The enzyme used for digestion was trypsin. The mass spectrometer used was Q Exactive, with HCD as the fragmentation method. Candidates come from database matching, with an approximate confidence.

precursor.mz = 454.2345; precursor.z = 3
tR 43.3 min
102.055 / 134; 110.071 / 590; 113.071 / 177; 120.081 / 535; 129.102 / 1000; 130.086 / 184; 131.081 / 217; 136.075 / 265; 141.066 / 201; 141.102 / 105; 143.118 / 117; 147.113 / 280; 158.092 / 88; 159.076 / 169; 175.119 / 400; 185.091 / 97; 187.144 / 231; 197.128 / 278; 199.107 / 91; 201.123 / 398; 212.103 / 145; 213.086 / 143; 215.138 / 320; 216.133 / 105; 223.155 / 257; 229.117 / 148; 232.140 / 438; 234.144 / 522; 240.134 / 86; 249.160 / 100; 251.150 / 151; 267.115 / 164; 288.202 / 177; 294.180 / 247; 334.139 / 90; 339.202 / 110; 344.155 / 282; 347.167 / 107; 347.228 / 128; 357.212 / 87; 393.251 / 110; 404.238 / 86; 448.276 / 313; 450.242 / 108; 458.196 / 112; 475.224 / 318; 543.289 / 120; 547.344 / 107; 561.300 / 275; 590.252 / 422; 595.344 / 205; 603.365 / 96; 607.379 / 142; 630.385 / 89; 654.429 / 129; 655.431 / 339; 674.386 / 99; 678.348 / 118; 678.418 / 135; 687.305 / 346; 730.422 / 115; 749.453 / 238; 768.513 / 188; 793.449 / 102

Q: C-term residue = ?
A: Arginine (R)

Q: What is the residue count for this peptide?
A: 12 residues in total.

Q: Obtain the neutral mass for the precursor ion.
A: Taking the proton mass 1.00728 off the m/z and then multiplying by 3 gives 1359.682 Da.

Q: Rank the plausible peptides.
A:
* KVEFGLPDQDGR	99%

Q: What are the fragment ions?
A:
102.055: imm. E
120.081: imm. F
158.092: y1-NH3
175.119: y1
232.140: y2
334.139: int. EFG
339.202: b3-H2O
344.155: y6^2+
347.167: y3
357.212: b3
458.196: y4-NH3
475.224: y4
543.289: b5-H2O
561.300: b5
590.252: y5
674.386: b6
687.305: y6

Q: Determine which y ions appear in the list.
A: y1, y2, y3, y4, y5 and y6.

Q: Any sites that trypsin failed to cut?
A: Number missed: 1, directly after K1.

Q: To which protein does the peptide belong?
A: 26S proteasome regulatory subunit 7 (Rpt1, Q7KMQ0), residues 340 to 351.